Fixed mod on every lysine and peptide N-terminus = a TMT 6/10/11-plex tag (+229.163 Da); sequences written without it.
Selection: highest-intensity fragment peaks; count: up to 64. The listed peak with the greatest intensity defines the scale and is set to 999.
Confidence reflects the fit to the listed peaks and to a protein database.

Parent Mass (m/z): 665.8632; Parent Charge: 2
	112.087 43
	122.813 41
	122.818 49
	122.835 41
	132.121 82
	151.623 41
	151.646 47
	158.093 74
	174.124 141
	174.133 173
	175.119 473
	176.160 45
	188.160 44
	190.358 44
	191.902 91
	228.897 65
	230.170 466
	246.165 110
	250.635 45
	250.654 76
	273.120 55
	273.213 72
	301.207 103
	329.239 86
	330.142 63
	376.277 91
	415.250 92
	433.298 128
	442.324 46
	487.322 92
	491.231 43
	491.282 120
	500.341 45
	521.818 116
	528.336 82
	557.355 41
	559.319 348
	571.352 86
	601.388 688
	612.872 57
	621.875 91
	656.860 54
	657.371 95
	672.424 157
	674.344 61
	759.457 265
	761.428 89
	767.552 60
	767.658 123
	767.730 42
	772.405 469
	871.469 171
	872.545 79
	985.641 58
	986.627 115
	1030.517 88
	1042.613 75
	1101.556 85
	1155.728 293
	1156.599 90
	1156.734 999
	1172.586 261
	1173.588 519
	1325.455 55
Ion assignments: 112.09 = imm(R-NH3); 158.09 = y1-NH3; 175.12 = y1; 230.17 = cleaved tag; 273.12 = y2-NH3; 273.21 = a1; 301.21 = b1; 330.14 = y3-NH3; 415.25 = b2; 500.34 = a3; 528.34 = b3; 559.32 = y5; 656.86 = prec-H2O++; 657.37 = b4; 674.34 = y6; 772.41 = b5; 871.47 = b6; 1030.52 = y9; 1156.60 = b9
Candidate sequences:
1. ANIEDVLGDR [99%]
Mass error: +2.0 ppm

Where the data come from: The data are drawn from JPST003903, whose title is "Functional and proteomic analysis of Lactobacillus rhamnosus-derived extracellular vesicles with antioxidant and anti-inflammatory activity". Source species: Lacticaseibacillus rhamnosus. Vesicles lysed in 8 M urea, reduced with DTT, alkylated with iodoacetamide, trypsin digested, C18 desalted, TMT 6-plex labelled and pooled; nano-LC on PepMap C18 50 cm, 180 min gradient, Orbitrap Exploris 480. Digest: trypsin. Spectra were acquired by HCD fragmentation.